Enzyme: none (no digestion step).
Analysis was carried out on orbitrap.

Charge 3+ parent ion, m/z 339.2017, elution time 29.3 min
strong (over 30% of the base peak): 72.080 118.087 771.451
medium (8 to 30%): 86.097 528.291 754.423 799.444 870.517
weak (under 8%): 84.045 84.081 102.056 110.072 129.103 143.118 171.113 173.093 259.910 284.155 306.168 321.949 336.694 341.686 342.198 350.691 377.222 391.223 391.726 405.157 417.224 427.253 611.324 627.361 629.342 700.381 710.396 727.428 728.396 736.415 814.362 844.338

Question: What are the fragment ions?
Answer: 72.08 [Imm-V]; 84.05 [Imm-E-H2O]; 84.08 [Imm-K-NH3]; 102.06 [Imm-E]; 118.09 [y1]; 143.12 [int. AV-CO]; 171.11 [int. AV]; 173.09 [int. TA]; 306.17 [b5-H2O^2]; 341.69 [b6-H2O^2]; 350.69 [b6^2]; 391.22 [b7-H2O^2]; 528.29 [b4]; 611.32 [b5-H2O]; 629.34 [b5]; 700.38 [b6]; 771.45 [a7]; 799.44 [b7]

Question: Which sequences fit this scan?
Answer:
- RENKTAVVV (confidence 99%)

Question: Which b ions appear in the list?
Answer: b4, b5, b6 and b7.